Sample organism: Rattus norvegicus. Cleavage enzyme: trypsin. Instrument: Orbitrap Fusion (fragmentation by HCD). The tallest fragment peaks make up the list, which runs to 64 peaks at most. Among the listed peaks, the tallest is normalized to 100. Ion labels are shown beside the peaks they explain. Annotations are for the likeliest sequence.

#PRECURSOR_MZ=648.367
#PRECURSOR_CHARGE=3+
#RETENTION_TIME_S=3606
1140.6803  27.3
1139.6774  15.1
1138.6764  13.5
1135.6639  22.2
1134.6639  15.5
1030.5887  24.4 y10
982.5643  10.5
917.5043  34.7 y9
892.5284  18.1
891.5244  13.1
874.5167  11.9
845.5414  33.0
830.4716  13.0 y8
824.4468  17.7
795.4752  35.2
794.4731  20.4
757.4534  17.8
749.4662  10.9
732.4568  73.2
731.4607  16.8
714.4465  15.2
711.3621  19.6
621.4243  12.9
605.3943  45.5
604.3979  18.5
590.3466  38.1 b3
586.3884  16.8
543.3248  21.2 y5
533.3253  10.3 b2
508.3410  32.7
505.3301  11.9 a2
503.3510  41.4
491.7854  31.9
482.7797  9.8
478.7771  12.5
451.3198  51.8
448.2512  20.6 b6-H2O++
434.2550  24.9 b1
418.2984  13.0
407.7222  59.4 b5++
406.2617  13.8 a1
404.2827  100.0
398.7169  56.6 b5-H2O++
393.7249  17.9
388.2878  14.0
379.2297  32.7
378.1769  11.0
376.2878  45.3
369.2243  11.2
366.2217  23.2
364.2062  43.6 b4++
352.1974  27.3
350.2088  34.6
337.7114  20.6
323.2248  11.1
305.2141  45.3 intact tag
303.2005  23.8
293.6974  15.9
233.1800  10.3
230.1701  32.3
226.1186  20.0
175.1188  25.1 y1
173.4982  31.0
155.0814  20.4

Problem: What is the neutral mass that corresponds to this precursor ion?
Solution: Result 1942.079 Da; calc: (m/z − 1.00728) × 3.

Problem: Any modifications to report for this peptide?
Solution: Yes. Reportable: a TMTpro tag on the N-terminus.

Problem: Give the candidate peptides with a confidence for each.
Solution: {"(+304.21)-EVGHSVLSSSLPASLR": "almost certain, 99%"}

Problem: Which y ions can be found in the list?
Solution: y1, y5, y8, y9 and y10.

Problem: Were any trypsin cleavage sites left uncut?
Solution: No missed sites.

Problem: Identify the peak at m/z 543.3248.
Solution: The ion y5 gives the peak at m/z 543.3248; it corresponds to the last 5 residues (PASLR), charge 1+.